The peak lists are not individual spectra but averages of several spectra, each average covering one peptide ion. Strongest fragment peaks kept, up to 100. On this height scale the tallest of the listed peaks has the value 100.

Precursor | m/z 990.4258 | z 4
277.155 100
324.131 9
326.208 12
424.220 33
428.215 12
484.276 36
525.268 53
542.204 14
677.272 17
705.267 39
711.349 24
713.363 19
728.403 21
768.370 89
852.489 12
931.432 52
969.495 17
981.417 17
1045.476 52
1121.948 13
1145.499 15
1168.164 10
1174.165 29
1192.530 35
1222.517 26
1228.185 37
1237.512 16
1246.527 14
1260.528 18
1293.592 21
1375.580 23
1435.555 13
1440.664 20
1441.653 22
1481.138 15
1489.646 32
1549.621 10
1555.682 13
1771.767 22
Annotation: 424.220 (y3) | 525.268 (y4) | 711.349 (y5) | 768.370 (y6) | 931.432 (y7) | 1045.476 (y8) | 1293.592 (y10) | 1440.664 (y11) | 1555.682 (y12) | 1771.767 (y14) | 1489.646 (y25++) | 1228.185 (y31+++) | 277.155 (b2) | 981.417 (b8) | 1481.138 (y25-NH3++) | 324.131 (internal GEH) | 1441.653 (y11 isotope)
Candidate: YLYSMGEHPSTSDQDNSFKTDDFTFNYGWTYNK
Reliability: 90%
Elemental formula: C178H240N42O60S
Bond coverage: 12 of 32
Residues whose order the peaks leave open: Y1-L2, Y3-H8, P9-K19, T20-D21, T24-F25, Y31-K33

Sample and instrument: The analysed material came from Escherichia coli. How were the ions fragmented? By HCD.